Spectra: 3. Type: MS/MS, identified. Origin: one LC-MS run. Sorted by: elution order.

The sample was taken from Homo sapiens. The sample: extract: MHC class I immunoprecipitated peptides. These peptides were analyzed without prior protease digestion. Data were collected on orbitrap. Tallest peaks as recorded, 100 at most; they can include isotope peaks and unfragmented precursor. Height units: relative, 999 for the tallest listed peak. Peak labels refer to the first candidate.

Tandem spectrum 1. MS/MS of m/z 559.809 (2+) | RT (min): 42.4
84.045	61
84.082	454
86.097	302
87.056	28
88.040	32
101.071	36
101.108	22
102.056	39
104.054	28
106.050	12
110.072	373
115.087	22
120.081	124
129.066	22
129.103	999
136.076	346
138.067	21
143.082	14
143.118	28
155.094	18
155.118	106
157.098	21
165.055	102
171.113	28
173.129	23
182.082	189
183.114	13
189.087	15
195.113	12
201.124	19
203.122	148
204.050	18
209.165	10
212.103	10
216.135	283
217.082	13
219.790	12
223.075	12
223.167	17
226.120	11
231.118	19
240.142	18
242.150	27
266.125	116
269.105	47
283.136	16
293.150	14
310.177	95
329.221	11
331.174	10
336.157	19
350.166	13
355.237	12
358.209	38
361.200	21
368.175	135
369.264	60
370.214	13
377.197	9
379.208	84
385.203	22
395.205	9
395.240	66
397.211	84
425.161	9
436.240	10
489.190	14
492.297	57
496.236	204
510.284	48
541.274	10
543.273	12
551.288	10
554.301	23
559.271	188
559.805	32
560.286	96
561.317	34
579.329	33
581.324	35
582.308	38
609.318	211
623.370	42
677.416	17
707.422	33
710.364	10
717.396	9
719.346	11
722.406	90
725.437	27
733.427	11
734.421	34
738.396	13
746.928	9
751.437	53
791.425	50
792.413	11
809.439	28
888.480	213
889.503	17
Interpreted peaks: {"182.082": "y1", "310.177": "y2", "397.211": "y3", "623.370": "y5", "751.437": "y6", "231.118": "b2", "368.175": "b3", "496.236": "b4", "609.318": "b5", "722.406": "b6", "809.439": "b7", "293.150": "y2-NH3", "733.427": "y6-H2O", "734.421": "y6-NH3", "436.240": "y7-NH3²⁺", "350.166": "b3-H2O", "791.425": "b7-H2O", "792.413": "b7-NH3", "203.122": "a2", "581.324": "a5", "551.288": "precursor-NH3²⁺", "559.805": "precursor²⁺", "173.129": "IS-CO internal", "183.114": "IS-H2O internal", "201.124": "IS internal", "216.135": "SK internal", "242.150": "QI internal", "266.125": "HQ internal", "269.105": "MH internal", "329.221": "ISK internal", "355.237": "QII internal", "379.208": "HQI internal", "492.297": "HQII internal", "84.045": "Q-NH3 immonium", "84.082": "K-NH3 immonium", "86.097": "L/I immonium", "101.071": "Q immonium", "101.108": "K immonium", "104.054": "M immonium", "110.072": "H immonium", "136.076": "Y immonium"}
Peptide call: VMHQIISKY
ID confidence: 99%
Theoretical neutral mass: 1117.5954 Da

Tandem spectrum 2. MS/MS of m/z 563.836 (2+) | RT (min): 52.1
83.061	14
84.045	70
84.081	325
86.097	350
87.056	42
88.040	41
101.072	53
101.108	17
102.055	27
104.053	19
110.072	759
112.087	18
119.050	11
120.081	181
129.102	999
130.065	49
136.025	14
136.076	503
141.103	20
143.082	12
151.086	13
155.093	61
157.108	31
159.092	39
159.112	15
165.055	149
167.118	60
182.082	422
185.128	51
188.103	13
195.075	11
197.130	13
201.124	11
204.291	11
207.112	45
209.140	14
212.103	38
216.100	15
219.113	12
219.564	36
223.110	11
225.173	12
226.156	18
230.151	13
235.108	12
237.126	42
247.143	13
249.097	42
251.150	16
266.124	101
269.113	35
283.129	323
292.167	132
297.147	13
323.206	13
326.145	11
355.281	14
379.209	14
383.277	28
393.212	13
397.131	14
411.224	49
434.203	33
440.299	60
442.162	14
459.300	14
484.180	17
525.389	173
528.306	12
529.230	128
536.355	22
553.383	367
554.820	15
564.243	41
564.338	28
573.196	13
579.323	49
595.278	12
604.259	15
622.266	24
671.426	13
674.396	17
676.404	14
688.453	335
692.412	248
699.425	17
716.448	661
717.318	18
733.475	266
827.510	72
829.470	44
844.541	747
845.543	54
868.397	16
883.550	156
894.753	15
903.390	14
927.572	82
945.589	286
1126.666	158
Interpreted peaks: {"182.082": "y1", "283.129": "y2", "411.224": "y3", "383.277": "b3", "440.299": "b4", "553.383": "b5", "716.448": "b6", "844.541": "b7", "945.589": "b8", "393.212": "y3-H2O", "536.355": "b5-NH3", "699.425": "b6-NH3", "827.510": "b7-NH3", "927.572": "b8-H2O", "355.281": "a3", "525.389": "a5", "688.453": "a6", "1126.666": "precursor", "230.151": "KT internal", "292.167": "YK internal", "84.081": "K-NH3 immonium", "86.097": "L/I immonium", "101.108": "K immonium", "112.087": "R-NH3 immonium", "136.076": "Y immonium", "845.543": "b7+i"}
Peptide call: RLIGIYKTY
ID confidence: 99%
Theoretical neutral mass: 1125.6546 Da

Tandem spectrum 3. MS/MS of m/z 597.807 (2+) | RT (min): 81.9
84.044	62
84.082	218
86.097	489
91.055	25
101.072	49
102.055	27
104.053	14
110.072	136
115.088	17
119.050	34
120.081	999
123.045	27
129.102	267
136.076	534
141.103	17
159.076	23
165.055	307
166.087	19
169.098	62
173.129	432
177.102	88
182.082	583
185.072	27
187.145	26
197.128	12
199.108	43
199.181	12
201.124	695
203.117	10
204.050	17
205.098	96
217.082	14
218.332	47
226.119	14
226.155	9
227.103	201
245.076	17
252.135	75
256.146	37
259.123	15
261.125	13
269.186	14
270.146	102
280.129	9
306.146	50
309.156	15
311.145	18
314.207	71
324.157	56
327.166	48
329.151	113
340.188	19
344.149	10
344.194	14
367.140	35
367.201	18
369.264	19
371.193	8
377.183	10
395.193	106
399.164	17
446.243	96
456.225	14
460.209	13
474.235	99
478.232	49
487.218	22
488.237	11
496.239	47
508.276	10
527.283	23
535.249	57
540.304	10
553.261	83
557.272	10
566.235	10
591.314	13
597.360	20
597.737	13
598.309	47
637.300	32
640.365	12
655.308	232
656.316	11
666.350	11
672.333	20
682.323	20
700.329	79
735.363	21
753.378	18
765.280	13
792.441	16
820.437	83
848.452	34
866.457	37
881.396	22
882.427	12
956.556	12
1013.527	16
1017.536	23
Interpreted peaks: {"182.082": "y1", "329.151": "y2", "487.218": "y4", "655.308": "y6", "881.396": "y8", "201.124": "b2", "314.207": "b3", "540.304": "b5", "866.457": "b9", "1013.527": "b10", "637.300": "y6-H2O", "848.452": "b9-H2O", "173.129": "a2", "141.103": "PA-CO internal", "159.076": "TG internal", "169.098": "PA internal", "177.102": "GF-CO internal", "199.108": "PE-CO internal", "205.098": "GF internal", "227.103": "PE internal", "252.135": "PAT-H2O internal", "270.146": "PAT internal", "306.146": "TGF internal", "324.157": "PEP internal", "327.166": "PATG internal", "340.188": "IPE internal", "377.183": "ATGF internal", "395.193": "PEPA internal", "474.235": "PATGF internal", "496.239": "PEPAT internal", "553.261": "PEPATG internal", "84.044": "E-H2O immonium", "86.097": "L/I immonium", "102.055": "E immonium", "120.081": "F immonium", "136.076": "Y immonium", "656.316": "y6+i"}
Peptide call: TVIPEPATGFY
ID confidence: 99%
Theoretical neutral mass: 1193.5968 Da